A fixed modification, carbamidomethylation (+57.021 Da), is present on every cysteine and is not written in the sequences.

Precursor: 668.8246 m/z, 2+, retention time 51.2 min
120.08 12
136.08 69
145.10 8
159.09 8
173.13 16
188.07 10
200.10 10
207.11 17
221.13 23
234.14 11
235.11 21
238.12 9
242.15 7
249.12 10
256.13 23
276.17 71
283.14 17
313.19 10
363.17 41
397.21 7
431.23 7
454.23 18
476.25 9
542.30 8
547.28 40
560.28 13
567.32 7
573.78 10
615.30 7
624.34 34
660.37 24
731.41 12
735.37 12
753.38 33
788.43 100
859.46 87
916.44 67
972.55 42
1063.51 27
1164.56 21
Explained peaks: 234.14: y2 | 397.21: y3 | 454.23: y4 | 567.32: y5 | 624.34: y6 | 753.38: y7 | 916.44: y8 | 1063.51: y9 | 1164.56: y10 | 735.37: y7-H2O | 573.78: y10-H2O++ | 256.13: b3-H2O | 145.10: a2 | 120.08: immonium F | 136.08: immonium Y
Best match: ATTFYEGLGYSK
Posterior probability: 0.99
Modified residues: none
Molecular formula: C62H89N13O20
Theoretical neutral mass: 1335.6347 Da
Mass error: -0.0 ppm
Share of listed intensity explained: 37%
Observed mass: 1335.635 Da
Order not shown by the fragments: A1-T2, S11-K12
Probable second peptide in the scan: YAQLAGALGVDTR [z=2] - 235.11: b2 | 276.17: y2 | 363.17: b3 | 476.25: b4 | 547.28: b5 | 660.37: y6 | 731.41: y7 | 788.43: b8 | 859.46: y9 | 972.55: y10

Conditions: The digesting enzyme was trypsin. Fragmentation was carried out by HCD, with Q Exactive as the instrument.